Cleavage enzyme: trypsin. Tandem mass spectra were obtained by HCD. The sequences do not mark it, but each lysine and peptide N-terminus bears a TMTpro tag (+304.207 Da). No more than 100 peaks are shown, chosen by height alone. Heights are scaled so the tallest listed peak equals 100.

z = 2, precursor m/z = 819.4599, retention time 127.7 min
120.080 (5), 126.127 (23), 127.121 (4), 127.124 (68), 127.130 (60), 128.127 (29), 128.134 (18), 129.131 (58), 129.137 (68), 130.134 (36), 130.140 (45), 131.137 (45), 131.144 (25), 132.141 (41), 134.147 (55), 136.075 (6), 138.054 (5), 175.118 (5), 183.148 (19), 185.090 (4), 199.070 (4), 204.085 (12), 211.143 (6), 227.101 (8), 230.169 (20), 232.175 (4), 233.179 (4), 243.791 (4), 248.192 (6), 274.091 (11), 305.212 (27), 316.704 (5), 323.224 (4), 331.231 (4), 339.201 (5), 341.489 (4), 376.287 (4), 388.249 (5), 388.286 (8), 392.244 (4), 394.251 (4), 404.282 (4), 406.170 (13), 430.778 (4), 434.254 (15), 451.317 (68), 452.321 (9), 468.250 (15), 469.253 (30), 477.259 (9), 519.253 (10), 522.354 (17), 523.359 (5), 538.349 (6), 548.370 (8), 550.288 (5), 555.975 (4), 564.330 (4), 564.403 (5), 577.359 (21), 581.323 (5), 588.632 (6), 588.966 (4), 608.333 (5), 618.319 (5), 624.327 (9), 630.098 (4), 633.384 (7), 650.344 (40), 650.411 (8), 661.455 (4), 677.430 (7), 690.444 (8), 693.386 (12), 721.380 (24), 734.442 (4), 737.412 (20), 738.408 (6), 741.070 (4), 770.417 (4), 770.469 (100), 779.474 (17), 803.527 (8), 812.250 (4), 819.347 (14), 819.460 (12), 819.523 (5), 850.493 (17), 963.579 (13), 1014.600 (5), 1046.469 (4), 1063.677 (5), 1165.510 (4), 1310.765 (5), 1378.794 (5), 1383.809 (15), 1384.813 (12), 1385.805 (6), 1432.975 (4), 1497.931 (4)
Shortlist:
- GDFIIIGS(+79.97)K - 95%
Modified residues: phosphorylation on S8; Chemical formula: C60[13C]14H123N12[15N]4O22P; Monoisotopic mass: 1636.9087 Da; Bond coverage: 7 of 8; Observed mass: 1636.905 Da
Identified fragments:
120.080  imm(F)
126.127  reporter
127.121  reporter
127.124  reporter
127.130  reporter
128.127  reporter
128.134  reporter
129.131  reporter
129.137  reporter
130.134  reporter
130.140  reporter
131.137  reporter
131.144  reporter
132.141  reporter
134.147  reporter
305.212  whole tag
451.317  y1
452.321  y1 isotope
477.259  b2
577.359  y3-H3PO4
618.319  y2
624.327  b3
690.444  y4-H3PO4
737.412  b4
770.469  prec-H3PO4²⁺
803.527  y5-H3PO4
819.460  prec²⁺
850.493  b5
963.579  b6
1063.677  y7-H3PO4